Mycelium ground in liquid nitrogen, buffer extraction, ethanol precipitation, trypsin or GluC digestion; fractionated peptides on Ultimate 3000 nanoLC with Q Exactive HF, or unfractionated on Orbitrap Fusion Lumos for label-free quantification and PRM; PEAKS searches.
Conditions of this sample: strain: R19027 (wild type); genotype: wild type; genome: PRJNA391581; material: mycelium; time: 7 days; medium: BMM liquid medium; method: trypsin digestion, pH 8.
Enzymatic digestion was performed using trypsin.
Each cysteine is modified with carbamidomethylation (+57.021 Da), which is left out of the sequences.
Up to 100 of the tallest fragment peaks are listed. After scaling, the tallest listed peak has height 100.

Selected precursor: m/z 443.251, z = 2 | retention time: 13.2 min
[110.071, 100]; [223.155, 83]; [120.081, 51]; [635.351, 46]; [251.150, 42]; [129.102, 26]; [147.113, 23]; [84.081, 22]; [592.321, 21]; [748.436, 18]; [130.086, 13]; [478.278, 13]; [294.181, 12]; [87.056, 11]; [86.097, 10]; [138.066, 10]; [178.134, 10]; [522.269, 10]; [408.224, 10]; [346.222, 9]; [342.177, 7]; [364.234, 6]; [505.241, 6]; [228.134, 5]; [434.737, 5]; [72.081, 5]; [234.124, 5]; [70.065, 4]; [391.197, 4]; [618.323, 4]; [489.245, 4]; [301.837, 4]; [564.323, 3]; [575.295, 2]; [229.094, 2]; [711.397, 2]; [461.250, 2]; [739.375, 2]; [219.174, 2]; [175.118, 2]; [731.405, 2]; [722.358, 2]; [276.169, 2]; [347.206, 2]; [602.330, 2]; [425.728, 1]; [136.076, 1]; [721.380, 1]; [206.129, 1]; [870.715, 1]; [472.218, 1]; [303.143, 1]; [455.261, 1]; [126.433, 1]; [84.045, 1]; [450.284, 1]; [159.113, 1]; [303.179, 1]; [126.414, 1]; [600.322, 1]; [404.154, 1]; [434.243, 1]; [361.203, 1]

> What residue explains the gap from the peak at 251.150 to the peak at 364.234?
The gap is 113.084, which matches leucine or isoleucine (L/I), residue mass 113.084.

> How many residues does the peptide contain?
7 amino acid residues.

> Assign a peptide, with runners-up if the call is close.
HILNNFK [0.99]

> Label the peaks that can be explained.
84.081 = K-NH3 immonium, 86.097 = L/I immonium, 87.056 = N immonium, 110.071 = H immonium, 120.081 = F immonium, 129.102 = y1-H2O, 130.086 = y1-NH3, 147.113 = y1, 223.155 = a2, 228.134 = internal-LN, 229.094 = internal-NN, 251.150 = b2, 276.169 = y2-H2O, 294.181 = y2, 342.177 = internal-LNN, 346.222 = b3-H2O, 364.234 = b3, 391.197 = y3-NH3, 408.224 = y3, 434.243 = prec-H2O^2, 434.737 = prec-NH3^2, 450.284 = a4, 455.261 = internal-ILNN, 461.250 = b4-NH3, 478.278 = b4, 489.245 = internal-LNNF, 505.241 = y4-NH3, 522.269 = y4, 564.323 = a5, 575.295 = b5-NH3, 592.321 = b5, 618.323 = y5-NH3, 635.351 = y5, 721.380 = b6-H2O, 722.358 = b6-NH3, 731.405 = y6-NH3, 748.436 = y6

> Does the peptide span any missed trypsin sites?
None were missed.